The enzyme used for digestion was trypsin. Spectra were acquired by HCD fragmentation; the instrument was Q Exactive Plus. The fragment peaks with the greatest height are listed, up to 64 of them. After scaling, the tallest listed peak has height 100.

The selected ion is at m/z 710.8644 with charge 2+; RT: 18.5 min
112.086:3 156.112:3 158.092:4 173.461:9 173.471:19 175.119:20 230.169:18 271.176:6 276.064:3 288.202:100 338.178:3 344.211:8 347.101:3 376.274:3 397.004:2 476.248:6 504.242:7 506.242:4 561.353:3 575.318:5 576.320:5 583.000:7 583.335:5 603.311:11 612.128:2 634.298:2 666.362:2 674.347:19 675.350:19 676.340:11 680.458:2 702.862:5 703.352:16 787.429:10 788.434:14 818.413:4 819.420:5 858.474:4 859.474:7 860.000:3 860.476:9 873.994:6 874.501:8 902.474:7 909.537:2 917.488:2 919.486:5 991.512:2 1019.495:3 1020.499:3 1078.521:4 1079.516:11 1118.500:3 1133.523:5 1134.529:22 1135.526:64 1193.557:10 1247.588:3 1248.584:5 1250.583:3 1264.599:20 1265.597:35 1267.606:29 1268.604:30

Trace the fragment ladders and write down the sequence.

The precursor at m/z 710.8644 with charge 2+ has a neutral mass of 1419.714 Da.

Beginning at water plus a proton (19.018), read the y ions from the C-terminus:
y1 175.119: +156.101 = R
y2 288.202: +113.083 = L/I
y 634.298: +346.096 = a gap that could be C(+57.02) + W
y 818.413: +184.115 = a gap that could be A + L/I
y 917.488: +99.075 = V
Mass difference, last y ion to MH+: 503.23 = a gap that could be C(+57.02) + N, after taking off the terminal +229.16

b ions, from the N-terminus, starting at a proton (1.007):
b1 344.211: +343.204 = N with the terminal +229.16
b2 504.242: +160.031 = C(+57.02)
b3 603.311: +99.069 = V
b4 674.347: +71.036 = A
b5 787.429: +113.082 = L/I
b6 858.474: +71.045 = A
b8 1133.523: +275.049 = a gap that could be C(+57.02) + D
How far from the last b ion to MH+ minus water? 269.19 = a gap that could be L/I + R

Result: (tmt)-NC(cam)VALA<275.049>LR, incomplete where a mass is shown. I and L are not distinguished.

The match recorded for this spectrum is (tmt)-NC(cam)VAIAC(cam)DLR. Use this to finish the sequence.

Gap 275.049 -> C(cam)D (275.058)
Peptide mass: 1419.717 Da (calculated).

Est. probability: 0.99
Peak annotations: 288.202 (y2), 175.119 (y1), 674.347 (b4), 230.169 (whole tag), 603.311 (b3), 787.429 (b5), 344.211 (b1), 504.242 (b2), 476.248 (a2), 271.176 (y2-NH3), 1133.523 (b8), 575.318 (a3), 158.092 (y1-NH3), 858.474 (b6), 818.413 (y7), 347.101 (int. AC(cam)D), 112.086 (immonium R-NH3), 634.298 (y5), 917.488 (y8)